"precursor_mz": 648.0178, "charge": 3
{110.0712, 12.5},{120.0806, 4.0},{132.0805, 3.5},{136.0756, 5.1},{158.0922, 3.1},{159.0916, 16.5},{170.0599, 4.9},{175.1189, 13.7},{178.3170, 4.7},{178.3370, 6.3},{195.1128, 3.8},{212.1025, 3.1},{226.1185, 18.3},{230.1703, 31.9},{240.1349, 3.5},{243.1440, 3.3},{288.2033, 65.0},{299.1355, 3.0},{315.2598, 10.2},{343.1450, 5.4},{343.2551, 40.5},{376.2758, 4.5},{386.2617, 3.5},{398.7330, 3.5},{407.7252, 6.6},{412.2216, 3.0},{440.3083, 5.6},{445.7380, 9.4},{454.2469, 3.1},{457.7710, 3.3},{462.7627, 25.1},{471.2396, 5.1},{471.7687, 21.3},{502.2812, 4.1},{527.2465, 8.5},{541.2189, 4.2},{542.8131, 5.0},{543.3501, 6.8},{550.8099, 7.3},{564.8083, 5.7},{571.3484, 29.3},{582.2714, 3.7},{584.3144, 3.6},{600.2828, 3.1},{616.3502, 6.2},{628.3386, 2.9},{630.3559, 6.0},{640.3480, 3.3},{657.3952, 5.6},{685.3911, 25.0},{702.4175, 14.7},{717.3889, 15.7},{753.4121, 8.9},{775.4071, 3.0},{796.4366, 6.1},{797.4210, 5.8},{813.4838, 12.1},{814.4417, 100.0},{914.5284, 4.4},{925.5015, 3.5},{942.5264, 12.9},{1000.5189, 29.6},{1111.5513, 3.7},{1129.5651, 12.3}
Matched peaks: {"175.1189": "y1 +R", "288.2033": "y2 +L", "630.3559": "y5 +NLD", "717.3889": "y6 +S", "814.4417": "y7 +P", "407.7252": "y7++", "1000.5189": "y8 +W", "1129.5651": "y9 +E", "813.4838": "b5", "942.5264": "b6 +E", "471.7687": "b6++", "564.8083": "b7++ +W", "158.0922": "y1-NH3", "796.4366": "y7-H2O", "797.4210": "y7-NH3", "1111.5513": "y9-H2O", "398.7330": "b5-NH3++", "925.5015": "b6-NH3", "462.7627": "b6-H2O++", "914.5284": "a6", "299.1355": "int. PSN", "343.1450": "int. PMN", "412.2216": "int. PSNL", "527.2465": "int. PSNLD", "159.0916": "immonium W", "230.1703": "intact tag"}
Proposed peptides:
- LPMNK(+229.16)EWPSNLDLR, 99%
Modifications: a TMT 6/10/11-plex tag on K5
Elemental formula: C84[13C]4H141N22[15N]O24S
Theoretical neutral mass: 1941.0345 Da
Share of listed intensity explained: 59%
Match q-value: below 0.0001
From protein: Carbamoyl-phosphate synthase [ammonia], mitochondrial (CPS1, P31327)
Position in protein: 827-840
Precursor neutral mass: 1941.032 Da
Order taken from the database: L1-K5, N10-D12

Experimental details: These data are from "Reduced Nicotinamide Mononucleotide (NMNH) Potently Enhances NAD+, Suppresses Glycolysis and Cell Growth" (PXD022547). The sample comes from Homo sapiens. Conditions of this sample: material: cultured cells. The proteins were cleaved with trypsin. Acquisition: HCD on Orbitrap Fusion Lumos.